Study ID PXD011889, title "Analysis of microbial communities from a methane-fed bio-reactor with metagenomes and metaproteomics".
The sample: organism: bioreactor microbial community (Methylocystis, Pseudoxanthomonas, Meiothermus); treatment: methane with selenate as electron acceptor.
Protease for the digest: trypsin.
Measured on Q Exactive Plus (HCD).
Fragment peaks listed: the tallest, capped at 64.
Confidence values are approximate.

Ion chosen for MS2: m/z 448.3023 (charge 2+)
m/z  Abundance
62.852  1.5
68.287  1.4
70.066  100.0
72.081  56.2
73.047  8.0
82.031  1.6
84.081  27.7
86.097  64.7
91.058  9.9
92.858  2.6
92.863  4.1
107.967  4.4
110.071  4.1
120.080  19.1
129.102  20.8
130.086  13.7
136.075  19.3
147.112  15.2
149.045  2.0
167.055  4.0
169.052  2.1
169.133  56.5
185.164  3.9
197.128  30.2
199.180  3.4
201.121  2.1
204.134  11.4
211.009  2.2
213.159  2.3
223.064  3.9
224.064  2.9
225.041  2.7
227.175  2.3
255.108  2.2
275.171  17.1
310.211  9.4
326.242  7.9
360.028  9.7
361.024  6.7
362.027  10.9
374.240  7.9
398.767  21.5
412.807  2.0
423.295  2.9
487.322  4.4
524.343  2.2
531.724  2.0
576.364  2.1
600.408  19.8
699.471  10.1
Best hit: VPVLLVAGK
Reliability: secure
Next best: nothing close
Modified residues: none | Formula: C43H78N10O10 | Calculated monoisotopic mass: 894.5902 Da | Mass error: -0.2 ppm | Matched intensity: 79% | Stretches of unproven order: none
Annotated peaks: 70.07 P immonium | 72.08 V immonium | 84.08 K-NH3 immonium | 86.10 L/I immonium | 129.10 y1-H2O | 130.09 y1-NH3 | 147.11 y1 | 169.13 a2 | 185.16 int. VL-CO | 197.13 b2 | 199.18 int. LL-CO | 204.13 y2 | 213.16 int. VL | 227.18 int. LL | 275.17 y3 | 310.21 int. PVL | 326.24 int. VLL | 374.24 y4 | 398.77 y8^2+ | 423.30 int. PVLL | 487.32 y5 | 600.41 y6 | 699.47 y7